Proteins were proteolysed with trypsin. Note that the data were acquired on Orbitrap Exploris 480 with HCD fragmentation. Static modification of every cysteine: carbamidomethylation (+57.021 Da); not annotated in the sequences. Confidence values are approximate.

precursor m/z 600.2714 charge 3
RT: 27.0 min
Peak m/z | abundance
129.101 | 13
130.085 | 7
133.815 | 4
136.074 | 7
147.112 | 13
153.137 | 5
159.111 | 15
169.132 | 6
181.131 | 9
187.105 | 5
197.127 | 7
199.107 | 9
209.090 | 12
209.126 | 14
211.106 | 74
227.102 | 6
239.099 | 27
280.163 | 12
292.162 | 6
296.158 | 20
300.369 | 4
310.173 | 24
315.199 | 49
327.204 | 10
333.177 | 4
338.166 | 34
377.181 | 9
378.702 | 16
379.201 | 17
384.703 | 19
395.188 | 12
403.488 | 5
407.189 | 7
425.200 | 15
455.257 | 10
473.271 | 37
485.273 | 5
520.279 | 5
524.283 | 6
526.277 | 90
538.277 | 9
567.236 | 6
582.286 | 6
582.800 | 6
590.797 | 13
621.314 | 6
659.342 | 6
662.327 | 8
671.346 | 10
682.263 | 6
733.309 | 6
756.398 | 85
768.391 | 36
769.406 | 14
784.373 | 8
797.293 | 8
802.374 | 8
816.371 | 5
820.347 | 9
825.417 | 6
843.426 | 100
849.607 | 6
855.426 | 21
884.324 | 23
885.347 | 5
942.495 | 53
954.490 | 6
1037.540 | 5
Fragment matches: y1 (147.112), y3 (333.177), y5 (567.236), y6 (682.263), y7 (797.293), y8 (884.324), b4 (425.200), b5 (538.277), b7 (802.374), y1-H2O (129.101), y1-NH3 (130.085), b4-H2O (407.189), b5-H2O (520.279), b6-H2O (621.314), b7-H2O (784.373), imm Y (136.074)
Leading candidate: MVGHITYLSDDSM(ox)GEK
Probability correct: 0.90
Modified residues: oxidation on M13 | Precursor mass error: +0.6 ppm | Backbone bonds with an ion: 9 of 15 | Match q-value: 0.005 | Precursor neutral mass: 1797.792 Da | Stretches of unproven order: M1-H4, T6-Y7, S12-M13, G14-E15